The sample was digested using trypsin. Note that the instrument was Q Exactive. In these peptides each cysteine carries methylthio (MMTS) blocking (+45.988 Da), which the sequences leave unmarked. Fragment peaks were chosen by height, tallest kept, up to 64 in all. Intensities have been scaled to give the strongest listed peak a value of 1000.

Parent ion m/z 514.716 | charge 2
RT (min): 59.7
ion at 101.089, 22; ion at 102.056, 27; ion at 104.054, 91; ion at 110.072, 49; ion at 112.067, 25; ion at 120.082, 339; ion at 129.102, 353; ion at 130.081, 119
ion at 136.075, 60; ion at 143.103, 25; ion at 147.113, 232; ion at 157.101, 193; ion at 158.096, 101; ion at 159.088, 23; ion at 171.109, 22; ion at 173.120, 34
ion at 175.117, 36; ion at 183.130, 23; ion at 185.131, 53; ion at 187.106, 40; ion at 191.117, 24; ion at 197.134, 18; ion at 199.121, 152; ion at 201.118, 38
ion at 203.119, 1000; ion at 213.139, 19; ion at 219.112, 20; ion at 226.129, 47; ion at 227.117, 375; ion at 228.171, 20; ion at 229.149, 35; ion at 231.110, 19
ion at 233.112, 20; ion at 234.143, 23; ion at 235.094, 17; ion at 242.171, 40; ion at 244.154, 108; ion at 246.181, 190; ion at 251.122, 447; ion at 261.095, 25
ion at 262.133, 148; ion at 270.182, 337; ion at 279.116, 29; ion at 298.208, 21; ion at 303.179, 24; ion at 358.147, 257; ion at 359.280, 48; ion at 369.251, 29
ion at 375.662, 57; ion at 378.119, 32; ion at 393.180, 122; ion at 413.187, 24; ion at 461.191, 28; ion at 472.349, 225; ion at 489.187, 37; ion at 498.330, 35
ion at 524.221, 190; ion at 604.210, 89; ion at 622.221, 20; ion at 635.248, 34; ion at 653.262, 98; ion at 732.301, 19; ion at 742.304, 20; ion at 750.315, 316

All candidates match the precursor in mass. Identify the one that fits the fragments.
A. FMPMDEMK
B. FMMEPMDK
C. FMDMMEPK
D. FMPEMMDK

Option: D; peptide: FMPEMMDK.

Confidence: 98%
Fragment matches: 147.11 y1 +K, 393.18 y3 +MD, 524.22 y4 +M, 653.26 y5 +E, 750.32 y6 +P, 375.66 y6(2+), 279.12 b2 +FM, 129.10 y1-H2O, 635.25 y5-H2O, 732.30 y6-H2O, 251.12 a2, 489.19 int. MPEM, 604.21 int. PEMMD, 102.06 E immonium, 104.05 M immonium, 120.08 F immonium